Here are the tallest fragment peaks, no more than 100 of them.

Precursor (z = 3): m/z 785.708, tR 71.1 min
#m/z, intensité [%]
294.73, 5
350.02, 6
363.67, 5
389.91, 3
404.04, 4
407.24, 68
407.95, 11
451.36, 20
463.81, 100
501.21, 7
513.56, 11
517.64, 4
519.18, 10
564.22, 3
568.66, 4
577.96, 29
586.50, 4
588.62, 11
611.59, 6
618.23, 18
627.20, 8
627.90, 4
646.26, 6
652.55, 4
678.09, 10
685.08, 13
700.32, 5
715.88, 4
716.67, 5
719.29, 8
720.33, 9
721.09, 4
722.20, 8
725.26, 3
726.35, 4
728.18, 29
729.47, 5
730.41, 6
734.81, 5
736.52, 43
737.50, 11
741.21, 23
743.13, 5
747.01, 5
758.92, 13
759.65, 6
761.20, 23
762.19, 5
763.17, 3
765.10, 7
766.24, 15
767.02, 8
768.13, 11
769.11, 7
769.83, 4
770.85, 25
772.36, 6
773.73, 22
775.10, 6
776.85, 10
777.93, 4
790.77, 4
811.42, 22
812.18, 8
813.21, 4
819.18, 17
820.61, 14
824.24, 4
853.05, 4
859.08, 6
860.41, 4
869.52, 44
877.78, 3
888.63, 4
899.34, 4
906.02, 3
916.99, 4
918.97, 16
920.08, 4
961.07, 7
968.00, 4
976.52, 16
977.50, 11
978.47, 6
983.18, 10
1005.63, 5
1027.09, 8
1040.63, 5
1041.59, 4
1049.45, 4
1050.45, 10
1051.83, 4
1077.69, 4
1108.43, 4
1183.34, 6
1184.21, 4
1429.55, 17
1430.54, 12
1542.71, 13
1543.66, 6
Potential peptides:
1. (ac)-METDVTSDT(ph)VEVLPQHK(tmtpro) [tentative]
2. (ac)-METDVTS(ph)DTVEVLPQHK(tmtpro) [tentative]
From protein: Acyl-CoA dehydrogenase family member 11 (Acad11, Q80XL6) | Location: 1-17 | Species: Mus musculus | Observed mass: 2354.102 Da
Ion assignments, taking the likeliest candidate:
404.04,b3
407.24,y4 2+
451.36,y1
463.81,y5 2+
501.21,b4-H2O
513.56,y6 2+
519.18,b4
577.96,y7 2+
588.62,y2
618.23,b5
685.08,y15 3+
719.29,b6
728.18,y16 3+
811.42,b14-H2O 2+
819.18,y11 2+
820.61,b14 2+ or y12-H3PO4 2+
869.52,y12 2+
918.97,y13 2+
976.52,y14 2+
1027.09,y15 2+
1429.55,b12
1430.54,b12 isotope
1542.71,b13
1543.66,b13 isotope

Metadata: This one is from Mus musculus. Proteins were digested with trypsin. How were the ions fragmented? By CID. Fragment masses are of low resolution, good to about 0.5 m/z.